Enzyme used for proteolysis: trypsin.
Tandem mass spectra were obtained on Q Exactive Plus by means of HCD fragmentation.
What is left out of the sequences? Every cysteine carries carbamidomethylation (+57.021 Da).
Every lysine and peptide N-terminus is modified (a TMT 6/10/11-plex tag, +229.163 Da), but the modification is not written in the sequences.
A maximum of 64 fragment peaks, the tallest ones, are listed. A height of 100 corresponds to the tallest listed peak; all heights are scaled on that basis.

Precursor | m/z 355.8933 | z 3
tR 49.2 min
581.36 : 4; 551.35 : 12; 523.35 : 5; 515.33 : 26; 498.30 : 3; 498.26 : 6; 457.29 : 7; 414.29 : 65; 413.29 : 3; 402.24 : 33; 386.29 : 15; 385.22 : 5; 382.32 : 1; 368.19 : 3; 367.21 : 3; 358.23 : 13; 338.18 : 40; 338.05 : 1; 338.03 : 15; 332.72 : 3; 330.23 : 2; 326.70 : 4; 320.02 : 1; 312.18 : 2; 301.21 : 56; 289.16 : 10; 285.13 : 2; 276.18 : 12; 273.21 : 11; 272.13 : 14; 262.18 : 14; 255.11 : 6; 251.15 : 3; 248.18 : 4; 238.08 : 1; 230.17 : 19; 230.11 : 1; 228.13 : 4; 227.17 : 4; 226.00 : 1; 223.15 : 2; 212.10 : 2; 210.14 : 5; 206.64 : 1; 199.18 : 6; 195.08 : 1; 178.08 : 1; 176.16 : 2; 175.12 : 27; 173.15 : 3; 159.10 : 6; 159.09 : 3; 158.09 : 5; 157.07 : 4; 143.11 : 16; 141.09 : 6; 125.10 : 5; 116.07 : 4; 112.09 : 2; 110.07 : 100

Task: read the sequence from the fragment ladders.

The precursor's neutral mass is 1064.658 Da, given m/z 355.8933 and charge 3+.

In the y series, reading runs from the C-terminus and begins at water plus a proton (19.018):
y1 175.12: +156.10 = R
y2 289.16: +114.04 = N
y3 402.24: +113.08 = L/I
y4 515.33: +113.09 = L/I
MH+ minus the last y ion: 550.34 = a gap, not read here

b ladder, starting at 1.007 for a proton, read from the N-terminus:
b1 301.21: +300.20 = A with the terminal +229.16
b2 414.29: +113.08 = L/I
b3 551.35: +137.06 = H

Spectrum assigned to ALHLLNR (calc. 1064.666 Da). The ladders do not distinguish L from I.

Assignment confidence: very strong, 99%
Identified fragments: 110.07 [Imm-H]; 414.29 [b2]; 301.21 [b1]; 402.24 [y3]; 175.12 [y1]; 515.33 [y4]; 230.17 [intact tag]; 386.29 [a2]; 272.13 [y2-NH3]; 551.35 [b3]; 276.18 [b3(2+)]; 273.21 [a1]; 289.16 [y2]; 199.18 [int LL-CO]; 158.09 [y1-NH3]; 523.35 [a3]; 385.22 [y3-NH3]; 326.70 [y5(2+)]; 227.17 [int LL]; 228.13 [int LN]; 251.15 [int LH]; 498.30 [y4-NH3]; 332.72 [b4(2+)]; 112.09 [Imm-R-NH3]; 223.15 [int LH-CO]